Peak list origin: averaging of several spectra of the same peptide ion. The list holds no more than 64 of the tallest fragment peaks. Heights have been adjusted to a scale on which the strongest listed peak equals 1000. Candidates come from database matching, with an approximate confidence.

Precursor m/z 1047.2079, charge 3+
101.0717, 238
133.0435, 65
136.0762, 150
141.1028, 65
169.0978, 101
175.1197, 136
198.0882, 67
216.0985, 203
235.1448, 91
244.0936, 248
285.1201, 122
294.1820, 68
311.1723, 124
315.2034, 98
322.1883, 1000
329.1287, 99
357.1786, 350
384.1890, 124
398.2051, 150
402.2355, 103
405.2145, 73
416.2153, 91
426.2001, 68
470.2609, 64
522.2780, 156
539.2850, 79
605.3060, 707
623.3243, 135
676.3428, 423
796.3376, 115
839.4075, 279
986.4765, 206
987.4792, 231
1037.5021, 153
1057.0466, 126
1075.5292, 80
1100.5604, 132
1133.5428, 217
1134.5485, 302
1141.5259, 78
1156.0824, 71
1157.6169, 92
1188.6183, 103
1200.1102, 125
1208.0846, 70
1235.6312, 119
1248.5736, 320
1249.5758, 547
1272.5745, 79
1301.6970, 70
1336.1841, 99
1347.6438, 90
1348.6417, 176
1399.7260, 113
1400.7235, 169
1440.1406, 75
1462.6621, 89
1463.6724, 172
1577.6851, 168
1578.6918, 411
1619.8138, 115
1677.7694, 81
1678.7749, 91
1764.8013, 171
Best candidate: NELLSLAAQSPNQVIGVRPN(+0.98)GLEDTPMFK (leaning) or NELLSLAAQSPN(+0.98)QVIGVRPNGLEDTPMFK (doubtful)
Too few site-determining ions to place the modification firmly.
What each peak is for the first candidate: 1249.5758 y(11); 357.1786 b(3); 244.0936 b(2); 101.0717 imm Q; 216.0985 a(2); 522.2780 y(4); 1037.5021 y(9); 623.3243 y(5); 1100.5604 y(20)^2+; 1057.0466 y(19)^2+; 1200.1102 y(22)^2+; 384.1890 int AQSP; 1235.6312 y(23)^2+; 539.2850 b(5)-H2O; 1156.0824 y(21)-NH3^2+; 294.1820 y(2); 470.2609 b(4)

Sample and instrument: The sample was taken from Escherichia coli. Ion dissociation was performed by HCD.